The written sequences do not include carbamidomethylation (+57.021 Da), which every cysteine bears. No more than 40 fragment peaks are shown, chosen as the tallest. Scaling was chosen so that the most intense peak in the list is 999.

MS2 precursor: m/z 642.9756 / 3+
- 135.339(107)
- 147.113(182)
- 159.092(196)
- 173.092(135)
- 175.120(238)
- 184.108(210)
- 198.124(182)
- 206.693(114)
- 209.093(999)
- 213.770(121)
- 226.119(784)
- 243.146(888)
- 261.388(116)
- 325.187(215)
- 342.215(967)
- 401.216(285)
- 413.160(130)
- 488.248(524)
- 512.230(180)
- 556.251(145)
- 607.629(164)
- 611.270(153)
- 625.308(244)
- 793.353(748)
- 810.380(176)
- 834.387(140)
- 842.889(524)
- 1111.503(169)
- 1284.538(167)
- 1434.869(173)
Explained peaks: 159.092 -> imm W | 173.092 -> internal TA | 175.120 -> y1 | 226.119 -> b2-NH3 | 243.146 -> b2 | 325.187 -> b3-NH3 | 342.215 -> b3 | 401.216 -> y3 | 488.248 -> y4 | 556.251 -> y9++ | 611.270 -> y10-H2O++ | 625.308 -> y5 | 793.353 -> y14++ | 842.889 -> y15++ | 1111.503 -> y9
Assignment: NKVTASSQWDANHSPER
Assignment confidence: high, 99%
Precursor error: +3.6 ppm | Backbone bonds with an ion: 7 of 16 | Protein's organism: Nematostella vectensis | Observed mass: 1925.905 Da | Order not fixed by the main ion series: N1-K2, T4-Q8, W9-N12, P15-E16

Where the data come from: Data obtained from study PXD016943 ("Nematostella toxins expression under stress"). The biological material was derived from Nematostella vectensis. Experimental condition: material: whole polyps (3 females pooled); strain: North Carolina population; treatment: control (20 °C, normal conditions). The enzyme used for digestion was trypsin. Fragmentation was carried out by HCD, with Q Exactive as the instrument.